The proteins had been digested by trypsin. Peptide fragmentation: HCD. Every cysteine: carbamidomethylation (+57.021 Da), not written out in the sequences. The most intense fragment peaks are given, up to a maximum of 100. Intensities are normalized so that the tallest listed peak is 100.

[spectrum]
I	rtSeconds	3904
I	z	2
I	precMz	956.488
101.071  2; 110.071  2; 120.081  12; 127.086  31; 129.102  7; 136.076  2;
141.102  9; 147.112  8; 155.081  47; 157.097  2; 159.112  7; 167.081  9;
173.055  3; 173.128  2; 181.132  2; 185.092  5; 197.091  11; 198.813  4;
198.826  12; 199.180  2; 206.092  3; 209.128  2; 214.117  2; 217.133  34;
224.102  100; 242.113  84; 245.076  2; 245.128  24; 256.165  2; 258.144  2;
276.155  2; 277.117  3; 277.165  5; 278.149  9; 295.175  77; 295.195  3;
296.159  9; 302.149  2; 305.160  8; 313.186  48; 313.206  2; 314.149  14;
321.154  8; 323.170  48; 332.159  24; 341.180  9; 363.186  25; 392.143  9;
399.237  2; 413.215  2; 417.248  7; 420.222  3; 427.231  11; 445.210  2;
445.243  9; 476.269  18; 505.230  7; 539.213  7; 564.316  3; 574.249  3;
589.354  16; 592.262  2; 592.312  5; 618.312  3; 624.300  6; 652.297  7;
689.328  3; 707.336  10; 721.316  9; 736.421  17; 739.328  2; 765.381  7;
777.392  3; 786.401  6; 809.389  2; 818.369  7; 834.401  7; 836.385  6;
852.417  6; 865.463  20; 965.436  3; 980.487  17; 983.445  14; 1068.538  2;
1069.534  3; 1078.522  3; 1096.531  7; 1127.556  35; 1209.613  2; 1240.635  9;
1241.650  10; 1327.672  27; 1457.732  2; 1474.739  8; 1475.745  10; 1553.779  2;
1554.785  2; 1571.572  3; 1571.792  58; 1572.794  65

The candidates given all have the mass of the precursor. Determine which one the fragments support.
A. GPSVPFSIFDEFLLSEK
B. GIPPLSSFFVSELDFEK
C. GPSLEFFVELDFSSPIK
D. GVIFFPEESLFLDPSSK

Choice A, GPSVPFSIFDEFLLSEK. Match counts for b and y ions: 17 for A, 2 for B, 3 for C and 4 for D.

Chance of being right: 99%
Matched peaks: F immonium 120.081, a2+ 127.086, y1-H2O+ 129.102, y1+ 147.112, b2+ 155.081, internal PS-CO 157.097, internal PS-H2O 167.081, internal PS 185.092, a3+ 214.117, internal PF-CO 217.133, b3-H2O+ 224.102, b3+ 242.113, internal DE 245.076, internal PF 245.128, y2-H2O+ 258.144, y2+ 276.155, internal EF 277.117, a4+ 313.186, internal PFS-H2O 314.149, b4-H2O+ 323.170, internal PFS 332.159, b4+ 341.180, y3+ 363.186, internal FDE 392.143, b5-H2O+ 420.222, internal PFSI 445.243, y4+ 476.269, internal IFDE 505.230, internal FDEF 539.213, y5+ 589.354, internal PFSIF 592.312, internal PFSIFD 707.336, y6+ 736.421, y13-H2O++ 777.392, y13++ 786.401, y7+ 865.463, y8+ 980.487, y9+ 1127.556, y10+ 1240.635, y11+ 1327.672, y12+ 1474.739, y12+ 13C 1475.745, y13-H2O+ 1553.779, y13-H2O+ 13C 1554.785, y13+ 1571.792, y13+ 13C 1572.794